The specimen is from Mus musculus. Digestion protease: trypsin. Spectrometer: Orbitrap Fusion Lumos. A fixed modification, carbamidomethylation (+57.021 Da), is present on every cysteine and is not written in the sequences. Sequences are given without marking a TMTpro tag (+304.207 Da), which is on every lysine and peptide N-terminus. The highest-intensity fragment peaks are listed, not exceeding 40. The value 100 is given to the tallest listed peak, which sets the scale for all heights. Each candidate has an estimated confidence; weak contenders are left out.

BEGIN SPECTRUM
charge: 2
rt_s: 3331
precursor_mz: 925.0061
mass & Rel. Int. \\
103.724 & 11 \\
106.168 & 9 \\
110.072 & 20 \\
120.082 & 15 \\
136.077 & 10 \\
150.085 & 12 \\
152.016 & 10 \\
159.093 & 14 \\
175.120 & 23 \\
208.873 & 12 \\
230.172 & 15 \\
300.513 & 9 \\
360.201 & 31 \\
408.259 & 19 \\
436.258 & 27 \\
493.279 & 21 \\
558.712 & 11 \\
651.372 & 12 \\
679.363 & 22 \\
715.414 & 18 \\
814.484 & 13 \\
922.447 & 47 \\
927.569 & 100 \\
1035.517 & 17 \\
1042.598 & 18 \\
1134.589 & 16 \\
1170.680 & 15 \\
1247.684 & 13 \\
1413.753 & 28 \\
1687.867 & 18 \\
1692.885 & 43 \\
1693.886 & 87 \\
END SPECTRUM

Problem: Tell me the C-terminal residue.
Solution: R, that is, arginine.

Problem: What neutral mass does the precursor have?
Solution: It comes to 1847.998 Da, via (m/z − 1.00728) × 2.

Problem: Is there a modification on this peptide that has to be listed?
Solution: None.

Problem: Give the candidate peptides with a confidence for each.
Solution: {"MGWQDIVLLEQGR": 0.99}

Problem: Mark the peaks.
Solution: 159.093: immonium W, 175.120: y1, 360.201: y3, 408.259: a1, 436.258: b1, 493.279: b2, 679.363: b3, 715.414: y6, 814.484: y7, 922.447: b5, 927.569: y8, 1042.598: y9, 1134.589: b7, 1247.684: b8, 1413.753: y12

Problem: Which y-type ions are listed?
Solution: y1, y3, y6, y7, y8, y9 and y12.

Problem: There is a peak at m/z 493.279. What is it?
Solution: The peak at m/z 493.279 is assigned to b2, which represents the first 2 residues (MG), charge 1+.

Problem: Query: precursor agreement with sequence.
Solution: By calculation the m/z is 925.0017, which means an error of +4.8 ppm.